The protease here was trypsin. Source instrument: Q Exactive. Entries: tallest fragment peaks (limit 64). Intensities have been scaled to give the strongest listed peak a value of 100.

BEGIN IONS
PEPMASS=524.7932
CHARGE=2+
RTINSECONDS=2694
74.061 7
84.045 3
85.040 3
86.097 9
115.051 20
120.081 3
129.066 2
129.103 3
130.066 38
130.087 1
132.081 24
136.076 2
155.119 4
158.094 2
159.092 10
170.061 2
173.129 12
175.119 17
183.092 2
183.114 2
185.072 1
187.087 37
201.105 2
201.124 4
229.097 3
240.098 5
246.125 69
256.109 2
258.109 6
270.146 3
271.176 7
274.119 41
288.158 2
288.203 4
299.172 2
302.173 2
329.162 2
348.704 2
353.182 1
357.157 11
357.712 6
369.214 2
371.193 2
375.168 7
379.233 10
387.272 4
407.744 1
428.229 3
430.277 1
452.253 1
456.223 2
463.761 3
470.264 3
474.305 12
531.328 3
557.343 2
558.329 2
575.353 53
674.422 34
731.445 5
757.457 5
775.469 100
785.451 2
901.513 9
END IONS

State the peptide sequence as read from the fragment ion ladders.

The precursor at m/z 524.7932 with charge 2+ has a neutral mass of 1047.572 Da.

y ladder from the C-terminus, baseline water + proton = 19.018:
y1 175.119: +156.101 = R
y2 288.203: +113.084 = L/I
y3 387.272: +99.069 = V
y4 474.305: +87.033 = S
y5 575.353: +101.048 = T
y6 674.422: +99.069 = V
y7 775.469: +101.047 = T
From the last y ion to the whole peptide (MH+): 273.11 = a gap consistent with C(+57.02) + L/I, or S + W

b series, read from the N-terminus, starting from a proton (1.007):
b2 274.119: +273.112 = a gap consistent with C(+57.02) + L/I, or S + W
b3 375.168: +101.049 = T

That gives [273.112]TVTSVLR; these steps do not settle the rest. Leu and Ile weigh the same, so both are written L.

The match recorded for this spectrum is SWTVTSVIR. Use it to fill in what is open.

- SW: calculated 273.111, observed 273.112
Peptide mass: 1047.571 Da (calculated).

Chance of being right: 99%
Identified fragments:
ion	m/z
imm(T)	74.061
imm(L/I)	86.097
y1-NH3	158.094
imm(W)	159.092
internal-TV-CO	173.129
y1	175.119
internal-TV-H2O	183.114
internal-TV	201.124
a2	246.125
b2-H2O	256.109
internal-VTS-H2O	270.146
y2-NH3	271.176
b2	274.119
internal-VTS	288.158
y2	288.203
internal-TVT	302.173
b3-H2O	357.157
b3	375.168
y7-H2O²⁺	379.233
y3	387.272
b4-H2O	456.223
y4	474.305
y5-H2O	557.343
y5-NH3	558.329
y5	575.353
y6	674.422
y7-H2O	757.457
y7	775.469